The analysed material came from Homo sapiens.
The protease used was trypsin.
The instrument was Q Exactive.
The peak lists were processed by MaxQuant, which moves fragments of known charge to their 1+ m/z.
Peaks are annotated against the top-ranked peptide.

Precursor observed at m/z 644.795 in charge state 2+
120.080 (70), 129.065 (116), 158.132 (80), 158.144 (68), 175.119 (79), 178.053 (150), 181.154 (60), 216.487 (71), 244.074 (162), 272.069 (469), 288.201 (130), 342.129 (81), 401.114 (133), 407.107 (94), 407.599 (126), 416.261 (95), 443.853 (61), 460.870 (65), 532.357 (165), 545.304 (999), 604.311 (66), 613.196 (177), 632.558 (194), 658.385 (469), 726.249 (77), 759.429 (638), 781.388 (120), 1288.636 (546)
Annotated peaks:
175.119: y1
244.074: a2
272.069: b2
288.201: y2
401.114: b3
416.261: y3
545.304: y4
613.196: b5-H2O
658.385: y5
759.429: y6
Shortlist:
1. (pyro)-QC(cam)EETIEQLR, probability 99%
Elemental formula: C52H85N15O21S
Calculated mass: 1287.5765 Da
Intensity explained: 60%
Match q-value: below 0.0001
Protein: Zinc finger CCHC domain-containing protein 8 (ZCCHC8, Q6NZY4)
Position in protein: 55-64
Organism: Homo sapiens